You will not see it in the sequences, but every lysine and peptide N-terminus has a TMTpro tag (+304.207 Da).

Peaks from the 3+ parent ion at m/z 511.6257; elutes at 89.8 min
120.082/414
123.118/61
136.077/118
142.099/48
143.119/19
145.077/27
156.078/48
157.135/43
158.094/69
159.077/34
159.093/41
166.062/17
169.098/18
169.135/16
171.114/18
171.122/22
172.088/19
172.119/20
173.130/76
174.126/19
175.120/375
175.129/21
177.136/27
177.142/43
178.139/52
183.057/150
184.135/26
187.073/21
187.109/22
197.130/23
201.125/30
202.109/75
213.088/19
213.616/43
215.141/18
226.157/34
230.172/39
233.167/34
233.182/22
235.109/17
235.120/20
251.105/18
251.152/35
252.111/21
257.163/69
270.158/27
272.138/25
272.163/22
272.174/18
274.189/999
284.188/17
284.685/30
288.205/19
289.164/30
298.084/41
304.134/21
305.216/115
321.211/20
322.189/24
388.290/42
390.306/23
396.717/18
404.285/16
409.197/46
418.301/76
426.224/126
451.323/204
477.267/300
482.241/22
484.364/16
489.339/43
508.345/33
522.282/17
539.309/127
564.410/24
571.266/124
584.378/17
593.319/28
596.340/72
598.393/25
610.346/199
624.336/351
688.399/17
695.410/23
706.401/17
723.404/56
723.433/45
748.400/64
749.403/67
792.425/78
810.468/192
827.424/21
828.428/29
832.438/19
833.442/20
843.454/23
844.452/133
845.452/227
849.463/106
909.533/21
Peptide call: GDFVSLALHNR 0.99
Theoretical neutral mass: 1531.8432 Da; Error: +7.9 ppm; Organism: Mus musculus; Measured neutral mass: 1531.855 Da; Order not shown by the fragments: G1-D2
Marked peaks: 120.082 = F immonium, 175.120 = y1, 624.336 = b3, 477.267 = b2, 610.346 = y5, 810.468 = y7, 539.309 = y4, 426.224 = y3, 305.216 = tag ion, 792.425 = b5-H2O, 596.340 = a3, 158.094 = y1-NH3, 723.404 = b4, 409.197 = y3-NH3, 723.433 = y6, 213.616 = y3²⁺, 289.164 = y2, 593.319 = y5-NH3, 270.158 = y4²⁺, 272.138 = y2-NH3, 322.189 = internal-ALH, 695.410 = a4, 272.163 = internal-SLA, 909.533 = y8, 522.282 = y4-NH3, 706.401 = y6-NH3

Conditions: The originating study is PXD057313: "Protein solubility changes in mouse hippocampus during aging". Species of origin: Mus musculus. The sample: run type: fraction series; material: hippocampus; fraction: 8. Protease: trypsin. Peptides were fragmented with HCD and the spectra were recorded on Orbitrap Exploris 480.